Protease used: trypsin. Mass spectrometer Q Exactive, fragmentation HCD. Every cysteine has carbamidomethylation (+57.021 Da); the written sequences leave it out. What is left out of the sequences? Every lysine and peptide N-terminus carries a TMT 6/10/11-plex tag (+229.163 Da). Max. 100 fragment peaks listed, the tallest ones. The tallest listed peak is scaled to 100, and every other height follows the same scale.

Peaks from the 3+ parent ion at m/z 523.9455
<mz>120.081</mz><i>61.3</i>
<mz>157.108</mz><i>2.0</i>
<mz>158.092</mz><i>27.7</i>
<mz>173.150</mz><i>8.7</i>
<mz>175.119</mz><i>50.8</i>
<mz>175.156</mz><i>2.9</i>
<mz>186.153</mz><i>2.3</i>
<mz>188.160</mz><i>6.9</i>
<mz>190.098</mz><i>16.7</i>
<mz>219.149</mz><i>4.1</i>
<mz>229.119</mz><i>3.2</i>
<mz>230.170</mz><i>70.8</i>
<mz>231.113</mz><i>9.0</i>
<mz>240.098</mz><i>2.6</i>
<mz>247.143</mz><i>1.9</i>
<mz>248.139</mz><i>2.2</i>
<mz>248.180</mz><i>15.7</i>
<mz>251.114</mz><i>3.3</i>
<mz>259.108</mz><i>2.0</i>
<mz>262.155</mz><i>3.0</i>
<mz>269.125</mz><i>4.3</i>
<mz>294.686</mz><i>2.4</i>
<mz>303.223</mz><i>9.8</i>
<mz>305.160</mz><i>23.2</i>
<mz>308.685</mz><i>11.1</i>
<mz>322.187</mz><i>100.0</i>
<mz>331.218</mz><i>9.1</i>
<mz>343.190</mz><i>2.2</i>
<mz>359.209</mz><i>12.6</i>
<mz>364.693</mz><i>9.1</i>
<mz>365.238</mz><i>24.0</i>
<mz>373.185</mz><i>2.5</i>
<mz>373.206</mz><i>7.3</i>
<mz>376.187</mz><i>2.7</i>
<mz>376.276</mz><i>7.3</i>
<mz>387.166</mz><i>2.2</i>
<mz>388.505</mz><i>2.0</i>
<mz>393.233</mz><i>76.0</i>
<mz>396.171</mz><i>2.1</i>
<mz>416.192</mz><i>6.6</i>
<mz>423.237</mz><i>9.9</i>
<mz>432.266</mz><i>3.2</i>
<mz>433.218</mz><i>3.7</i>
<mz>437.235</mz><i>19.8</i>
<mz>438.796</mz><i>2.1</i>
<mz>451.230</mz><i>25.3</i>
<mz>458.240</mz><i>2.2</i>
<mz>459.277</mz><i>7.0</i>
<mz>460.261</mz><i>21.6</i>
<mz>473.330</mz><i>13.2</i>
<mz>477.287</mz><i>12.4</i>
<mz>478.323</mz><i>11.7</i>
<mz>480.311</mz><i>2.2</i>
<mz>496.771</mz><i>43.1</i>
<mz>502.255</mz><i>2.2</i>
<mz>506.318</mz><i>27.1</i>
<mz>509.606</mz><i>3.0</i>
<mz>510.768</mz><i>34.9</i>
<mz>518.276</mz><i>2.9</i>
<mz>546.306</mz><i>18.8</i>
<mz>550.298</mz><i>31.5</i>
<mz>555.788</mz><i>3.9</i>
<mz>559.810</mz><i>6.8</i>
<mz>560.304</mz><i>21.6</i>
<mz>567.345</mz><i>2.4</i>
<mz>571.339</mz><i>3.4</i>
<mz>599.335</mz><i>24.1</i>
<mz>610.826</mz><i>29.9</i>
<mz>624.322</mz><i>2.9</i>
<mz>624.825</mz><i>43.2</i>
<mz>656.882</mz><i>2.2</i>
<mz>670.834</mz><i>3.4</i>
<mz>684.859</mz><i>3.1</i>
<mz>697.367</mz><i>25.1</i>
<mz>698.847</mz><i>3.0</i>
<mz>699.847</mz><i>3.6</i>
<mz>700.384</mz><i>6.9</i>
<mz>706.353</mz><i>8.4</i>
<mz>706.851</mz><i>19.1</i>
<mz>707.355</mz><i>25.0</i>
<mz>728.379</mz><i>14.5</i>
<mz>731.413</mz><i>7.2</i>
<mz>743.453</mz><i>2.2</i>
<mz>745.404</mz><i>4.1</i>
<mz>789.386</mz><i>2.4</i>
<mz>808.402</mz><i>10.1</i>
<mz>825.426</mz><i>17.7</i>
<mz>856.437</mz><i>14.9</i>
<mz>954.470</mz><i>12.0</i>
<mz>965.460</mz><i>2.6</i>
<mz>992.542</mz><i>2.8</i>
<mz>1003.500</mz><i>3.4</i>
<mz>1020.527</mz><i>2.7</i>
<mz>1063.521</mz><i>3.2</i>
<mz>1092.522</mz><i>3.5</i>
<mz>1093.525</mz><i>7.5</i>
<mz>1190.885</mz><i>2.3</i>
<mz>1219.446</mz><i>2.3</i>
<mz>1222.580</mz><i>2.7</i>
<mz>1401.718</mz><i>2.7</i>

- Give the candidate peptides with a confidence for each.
  TEREQFVEFR
P(correct): 99%
Close rivals: n/a

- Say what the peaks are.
  - y2, 322.187
- intact tag, 230.170
- Imm-F, 120.081
- y1, 175.119
- b8(2+), 624.825
- b6(2+), 510.768
- y4, 550.298
- y1-17, 158.092
- y3, 451.230
- y5, 697.367
- b3-17, 599.335
- y2-17, 305.160
- b7(2+), 560.304
- b2, 460.261
- b5(2+), 437.235
- y6, 825.426
- b5-17, 856.437
- b4-17, 728.379
- y7, 954.470
- b3(2+), 308.685
- y6-17, 808.402
- a1, 303.223
- b1, 331.218
- b4-17(2+), 364.693
- b4(2+), 373.206
- b4, 745.404
- int. FV-28, 219.149
- y8(2+), 555.788
- y3-18, 433.218
- b6-17, 1003.500
- int. VE, 229.119
- a2, 432.266
- a6, 992.542
- b6, 1020.527
- y9-17, 1222.580
- int. FVE, 376.187
- b6-17(2+), 502.255
- y1-18, 157.108
- int. FV, 247.143

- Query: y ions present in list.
  y1, y2, y3, y4, y5, y6, y7 and y8.

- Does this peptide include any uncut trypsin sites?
  The sequence shows 1: after R3.

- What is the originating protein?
  Calumenin (CALU, O43852), residues 232 to 241.

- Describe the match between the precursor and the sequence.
  m/z (calc) = 523.9456; error = -0.2 ppm.